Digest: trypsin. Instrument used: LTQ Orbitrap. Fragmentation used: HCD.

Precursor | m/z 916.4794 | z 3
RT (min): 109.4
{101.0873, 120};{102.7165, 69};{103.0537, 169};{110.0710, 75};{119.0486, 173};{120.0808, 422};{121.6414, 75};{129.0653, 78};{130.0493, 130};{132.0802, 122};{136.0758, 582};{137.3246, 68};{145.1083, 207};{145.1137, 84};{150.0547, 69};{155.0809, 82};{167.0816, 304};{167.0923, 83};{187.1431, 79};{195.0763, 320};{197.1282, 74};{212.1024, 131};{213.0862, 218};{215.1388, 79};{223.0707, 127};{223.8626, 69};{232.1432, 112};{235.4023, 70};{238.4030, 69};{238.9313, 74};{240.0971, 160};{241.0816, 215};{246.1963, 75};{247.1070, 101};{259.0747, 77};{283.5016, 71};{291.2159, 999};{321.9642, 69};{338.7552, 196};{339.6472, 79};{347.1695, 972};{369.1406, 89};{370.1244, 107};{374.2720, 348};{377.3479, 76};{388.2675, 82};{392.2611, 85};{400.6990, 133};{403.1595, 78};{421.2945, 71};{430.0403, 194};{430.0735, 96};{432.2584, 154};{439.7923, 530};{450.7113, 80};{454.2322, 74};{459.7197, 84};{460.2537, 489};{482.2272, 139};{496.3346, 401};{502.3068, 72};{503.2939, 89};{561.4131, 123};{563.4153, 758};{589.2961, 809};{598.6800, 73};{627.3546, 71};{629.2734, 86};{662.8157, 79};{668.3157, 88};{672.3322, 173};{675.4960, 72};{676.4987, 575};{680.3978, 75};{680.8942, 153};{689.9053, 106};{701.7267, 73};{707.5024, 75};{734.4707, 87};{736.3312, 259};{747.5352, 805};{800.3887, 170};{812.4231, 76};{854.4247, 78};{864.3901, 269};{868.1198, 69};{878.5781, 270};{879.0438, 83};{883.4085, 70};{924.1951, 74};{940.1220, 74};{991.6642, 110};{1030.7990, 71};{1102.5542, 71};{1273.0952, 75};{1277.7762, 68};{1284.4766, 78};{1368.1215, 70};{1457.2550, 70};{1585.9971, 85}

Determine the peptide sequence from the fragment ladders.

The neutral mass is 2746.416 Da for the 3+ precursor at m/z 916.4794.

Series: y; read from: C-terminus; start: water plus a proton (19.018):
y1 291.2159: +272.1981 = K(+144.10)
y2 563.4153: +272.1994 = K(+144.10)
y3 676.4987: +113.0834 = L/I
y4 747.5352: +71.0365 = A
y5 878.5781: +131.0429 = M
y6 991.6642: +113.0861 = L/I
Intact peptide (MH+) less the final y ion: 1755.76 = a gap, left open

b ladder (N-terminus first), start = proton (1.007):
b1 232.1432: +231.1359 = S with the terminal +144.10
b2 347.1695: +115.0263 = D
b3 460.2537: +113.0842 = L/I
b4 589.2961: +129.0424 = E
b5 736.3312: +147.0351 = M(+15.99)
b6 864.3901: +128.0589 = Q

From b 864.3901, y 991.6642 and the neutral mass: 892.38 = a gap, left open

So far the sequence reads (+144.10)-SDLEM(+15.99)Q<gap 892.38>LMALK(+144.10)K(+144.10), with masses in place of the unread parts. Each L may be isoleucine.

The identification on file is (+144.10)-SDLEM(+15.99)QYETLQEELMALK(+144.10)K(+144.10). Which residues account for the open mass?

892.38 = YETLQEE (calculated 892.381)
Its calculated mass is 2746.413 Da, and the precursor gives 2746.416.

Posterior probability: 99%
Explained peaks:
291.2159 → y1
347.1695 → b2
589.2961 → b4
747.5352 → y4
563.4153 → y2
136.0758 → immonium Y
676.4987 → y3
439.7923 → y5(2+)
460.2537 → b3
496.3346 → y6(2+)
374.2720 → y4(2+)
878.5781 → y5
864.3901 → b6
736.3312 → b5
145.1083 → whole tag
338.7552 → y3(2+)
672.3322 → b5-64
800.3887 → b6-64
432.2584 → a3
680.8942 → y9-17(2+)
232.1432 → b1
991.6642 → y6
215.1388 → internal TL
187.1431 → internal TL-28
680.3978 → y9-18(2+)
197.1282 → internal TL-18